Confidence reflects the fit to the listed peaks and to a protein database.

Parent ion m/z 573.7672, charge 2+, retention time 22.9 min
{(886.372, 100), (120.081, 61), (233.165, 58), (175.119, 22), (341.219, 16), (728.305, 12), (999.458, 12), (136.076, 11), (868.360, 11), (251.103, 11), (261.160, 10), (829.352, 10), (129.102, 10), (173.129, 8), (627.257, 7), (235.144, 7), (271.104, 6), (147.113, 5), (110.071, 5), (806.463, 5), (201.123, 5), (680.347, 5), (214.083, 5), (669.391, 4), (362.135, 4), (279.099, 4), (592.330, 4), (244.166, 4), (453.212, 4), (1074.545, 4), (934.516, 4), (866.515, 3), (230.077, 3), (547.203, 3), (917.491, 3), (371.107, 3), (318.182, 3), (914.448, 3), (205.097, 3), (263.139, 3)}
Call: FLGTTC(pam)YDR, 90%
Precursor error: +2.0 ppm
Matched intensity: 73%
Bonds covered: 7 of 8
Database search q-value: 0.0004
Measured neutral mass: 1145.520 Da
Order taken from the database: Y7-D8
Marked peaks:
{(886.372, 100) [y(7)], (120.081, 61) [F immonium], (233.165, 58) [a(2)], (175.119, 22) [y(1)], (341.219, 16) [?], (728.305, 12) [y(5)], (999.458, 12) [y(8)], (136.076, 11) [Y immonium], (868.360, 11) [y(7)-H2O], (251.103, 11) [internal YD-CO], (261.160, 10) [b(2)], (829.352, 10) [y(6)], (129.102, 10) [?], (173.129, 8) [?], (627.257, 7) [y(4)], (235.144, 7) [?], (271.104, 6) [?], (147.113, 5) [?], (110.071, 5) [?], (806.463, 5) [?], (201.123, 5) [?], (680.347, 5) [?], (214.083, 5) [?], (669.391, 4) [?], (362.135, 4) [?], (279.099, 4) [internal YD], (592.330, 4) [?], (244.166, 4) [?], (453.212, 4) [y(3)], (1074.545, 4) [?], (934.516, 4) [?], (866.515, 3) [?], (230.077, 3) [?], (547.203, 3) [?], (917.491, 3) [?], (371.107, 3) [?], (318.182, 3) [b(3)], (914.448, 3) [?], (205.097, 3) [?], (263.139, 3) [?]}

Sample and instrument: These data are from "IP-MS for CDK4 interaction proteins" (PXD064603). Source species: Homo sapiens. The sample: strain: HEK-293T; material: cells; genotype: Flag-CDK4 overexpression; treatment: anti-Flag immunoprecipitation; time: 48 h after transfection; extract: Flag M2-agarose pull-down, SDS-PAGE. Enzyme: trypsin. Fragmentation: HCD; instrument: Orbitrap Fusion Lumos.